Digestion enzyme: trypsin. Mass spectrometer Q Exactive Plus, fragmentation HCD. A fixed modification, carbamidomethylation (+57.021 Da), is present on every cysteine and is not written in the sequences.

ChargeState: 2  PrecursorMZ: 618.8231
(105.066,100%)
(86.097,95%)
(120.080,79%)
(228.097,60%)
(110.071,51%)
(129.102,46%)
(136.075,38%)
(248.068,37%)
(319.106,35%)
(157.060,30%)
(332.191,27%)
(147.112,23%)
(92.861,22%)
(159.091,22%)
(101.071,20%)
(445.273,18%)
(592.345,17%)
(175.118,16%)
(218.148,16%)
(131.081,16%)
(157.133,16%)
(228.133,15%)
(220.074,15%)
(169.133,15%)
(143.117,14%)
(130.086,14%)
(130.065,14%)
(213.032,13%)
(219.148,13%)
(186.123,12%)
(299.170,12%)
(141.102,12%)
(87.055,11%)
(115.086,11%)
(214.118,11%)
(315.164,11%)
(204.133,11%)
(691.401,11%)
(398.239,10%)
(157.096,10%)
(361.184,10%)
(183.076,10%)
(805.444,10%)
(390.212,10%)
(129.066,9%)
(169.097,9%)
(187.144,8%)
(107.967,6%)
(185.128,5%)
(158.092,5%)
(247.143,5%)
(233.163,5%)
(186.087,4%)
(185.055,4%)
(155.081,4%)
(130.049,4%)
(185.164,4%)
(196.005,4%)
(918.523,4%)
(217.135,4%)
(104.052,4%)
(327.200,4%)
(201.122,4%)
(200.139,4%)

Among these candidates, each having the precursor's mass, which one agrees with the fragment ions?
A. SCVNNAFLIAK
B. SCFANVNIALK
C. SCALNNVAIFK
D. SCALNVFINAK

Choice D (SCALNVFINAK). Matching the b and y ions to the spectrum gives 3 for A, 2 for B, 6 for C and 10 for D.

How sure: secure, 99%
What each peak is:
y1+: 147.112
y2+: 218.148
y3+: 332.191
y4+: 445.273
y5+: 592.345
y6+: 691.401
y7+: 805.444
y8+: 918.523
b2+: 248.068
b3+: 319.106
y1-H2O+: 129.102
y1-NH3+: 130.086
y2-H2O+: 200.139
y2-NH3+: 201.122
y3-NH3+: 315.164
a2+: 220.074
internal ALN: 299.170
internal LNV: 327.200
internal NVF: 361.184
internal ALNV: 398.239
L/I immonium: 86.097
N immonium: 87.055
F immonium: 120.080